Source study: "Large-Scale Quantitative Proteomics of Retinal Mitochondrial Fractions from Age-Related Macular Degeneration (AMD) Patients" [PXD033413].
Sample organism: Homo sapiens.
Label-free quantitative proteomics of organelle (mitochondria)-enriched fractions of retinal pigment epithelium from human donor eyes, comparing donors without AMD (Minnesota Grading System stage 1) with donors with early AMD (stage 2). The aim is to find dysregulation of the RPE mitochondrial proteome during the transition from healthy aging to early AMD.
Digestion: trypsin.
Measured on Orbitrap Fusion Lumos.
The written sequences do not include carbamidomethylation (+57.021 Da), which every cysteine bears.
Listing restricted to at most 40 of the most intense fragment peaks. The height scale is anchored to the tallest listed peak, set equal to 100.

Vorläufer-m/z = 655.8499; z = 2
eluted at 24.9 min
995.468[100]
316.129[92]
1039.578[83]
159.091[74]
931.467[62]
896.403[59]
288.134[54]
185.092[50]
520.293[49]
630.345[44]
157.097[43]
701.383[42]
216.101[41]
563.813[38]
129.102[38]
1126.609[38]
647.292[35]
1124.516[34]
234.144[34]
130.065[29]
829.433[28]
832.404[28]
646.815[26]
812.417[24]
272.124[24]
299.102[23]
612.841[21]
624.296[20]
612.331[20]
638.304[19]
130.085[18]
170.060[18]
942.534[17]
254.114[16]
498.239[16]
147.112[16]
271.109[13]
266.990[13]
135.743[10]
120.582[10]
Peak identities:
ion	m/z
y1	147.112
y5	630.345
y6	701.383
y7	829.433
y8	942.534
y9	1039.578
y9^2	520.293
y10	1126.609
y10^2	563.813
y11^2	612.331
b2	185.092
b3	272.124
y1-18	129.102
y1-17	130.085
y7-17	812.417
b3-18	254.114
a2	157.097
Possible identities:
1. SPSPLQAPEKEK (0.99)
Modifications: none
Cleavages seen: 8 of 11
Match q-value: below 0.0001
Protein's organism: Homo sapiens
Order taken from the database: P8-E11